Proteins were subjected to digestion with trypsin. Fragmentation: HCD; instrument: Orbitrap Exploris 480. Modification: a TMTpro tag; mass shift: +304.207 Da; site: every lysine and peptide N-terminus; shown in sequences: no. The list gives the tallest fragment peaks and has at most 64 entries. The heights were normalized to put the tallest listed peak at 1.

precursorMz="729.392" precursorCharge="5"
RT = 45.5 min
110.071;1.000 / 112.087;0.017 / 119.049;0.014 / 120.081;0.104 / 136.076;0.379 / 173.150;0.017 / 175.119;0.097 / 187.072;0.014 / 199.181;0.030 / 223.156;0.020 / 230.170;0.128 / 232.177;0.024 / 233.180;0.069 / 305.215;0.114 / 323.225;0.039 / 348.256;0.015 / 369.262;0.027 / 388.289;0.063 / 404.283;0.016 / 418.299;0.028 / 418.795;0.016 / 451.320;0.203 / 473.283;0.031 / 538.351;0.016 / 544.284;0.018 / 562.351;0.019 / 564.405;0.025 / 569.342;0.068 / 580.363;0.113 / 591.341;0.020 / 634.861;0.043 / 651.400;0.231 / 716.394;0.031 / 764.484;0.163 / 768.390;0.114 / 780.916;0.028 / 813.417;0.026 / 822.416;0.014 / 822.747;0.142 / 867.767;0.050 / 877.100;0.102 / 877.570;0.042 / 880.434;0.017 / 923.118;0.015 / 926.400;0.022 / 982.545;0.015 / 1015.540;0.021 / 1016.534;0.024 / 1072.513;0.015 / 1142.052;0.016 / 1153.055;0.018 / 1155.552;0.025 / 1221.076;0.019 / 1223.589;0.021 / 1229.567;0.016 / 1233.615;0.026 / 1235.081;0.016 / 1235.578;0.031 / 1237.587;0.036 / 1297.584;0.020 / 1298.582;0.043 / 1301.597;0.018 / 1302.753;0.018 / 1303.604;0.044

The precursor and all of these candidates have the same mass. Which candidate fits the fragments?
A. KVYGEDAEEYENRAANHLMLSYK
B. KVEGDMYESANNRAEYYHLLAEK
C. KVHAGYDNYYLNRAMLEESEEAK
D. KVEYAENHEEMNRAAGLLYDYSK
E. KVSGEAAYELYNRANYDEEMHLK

Answer: B

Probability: 99%
Ion assignments: y1 (451.32) | y2 (580.36) | y3 (651.40) | y4 (764.48) | y5 (877.57) | b1++ (369.26) | b2++ (418.80) | b5++ (569.34) | b6++ (634.86) | b7++ (716.39) | b8++ (780.92) | b15+++ (768.39) | b16++ (1233.62) | b16+++ (822.75) | b17+++ (877.10) | y2-H2O (562.35) | int(EG) (187.07) | immonium H (110.07) | immonium R-NH3 (112.09) | immonium Y (136.08) | intact tag (305.22)